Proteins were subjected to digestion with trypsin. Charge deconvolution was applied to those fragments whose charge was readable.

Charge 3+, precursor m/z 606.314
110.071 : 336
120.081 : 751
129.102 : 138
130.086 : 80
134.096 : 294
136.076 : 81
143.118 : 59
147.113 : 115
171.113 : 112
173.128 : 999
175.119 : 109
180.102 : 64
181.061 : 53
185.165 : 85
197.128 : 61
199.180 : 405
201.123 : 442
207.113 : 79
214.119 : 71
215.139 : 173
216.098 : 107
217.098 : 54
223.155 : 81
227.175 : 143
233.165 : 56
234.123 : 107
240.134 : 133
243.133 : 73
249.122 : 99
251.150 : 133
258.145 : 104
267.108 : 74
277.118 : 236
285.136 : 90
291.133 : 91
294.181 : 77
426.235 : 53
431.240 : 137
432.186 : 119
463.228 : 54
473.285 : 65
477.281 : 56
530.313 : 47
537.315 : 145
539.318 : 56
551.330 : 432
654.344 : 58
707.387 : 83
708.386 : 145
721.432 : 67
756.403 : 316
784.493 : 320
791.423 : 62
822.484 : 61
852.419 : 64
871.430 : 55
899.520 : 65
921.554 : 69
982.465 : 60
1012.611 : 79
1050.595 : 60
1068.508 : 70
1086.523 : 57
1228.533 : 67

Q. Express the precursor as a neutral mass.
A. It comes to 1815.920 Da, via (m/z − 1.00728) × 3.

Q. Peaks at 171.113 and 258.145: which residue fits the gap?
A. Difference 87.032, in line with serine (S) (residue mass 87.032).

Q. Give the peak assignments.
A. 147.113 -> y1, 294.181 -> y2, 431.240 -> y3, 530.313 -> y4, 756.403 -> y6, 871.430 -> y7, 1086.523 -> y9, 852.419 -> y15^2+, 171.113 -> b2, 258.145 -> b3, 129.102 -> y1-18, 130.086 -> y1-17, 982.465 -> y8-17, 1068.508 -> y9-18, 240.134 -> b3-18, 143.118 -> a2, 463.228 -> int. PEVH, 110.071 -> H immonium, 120.081 -> F immonium

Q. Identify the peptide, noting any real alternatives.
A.
1. LGSIVNFSQDPEVHFK - 99%

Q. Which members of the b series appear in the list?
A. b2 and b3.

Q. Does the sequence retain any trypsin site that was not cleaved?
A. No missed sites.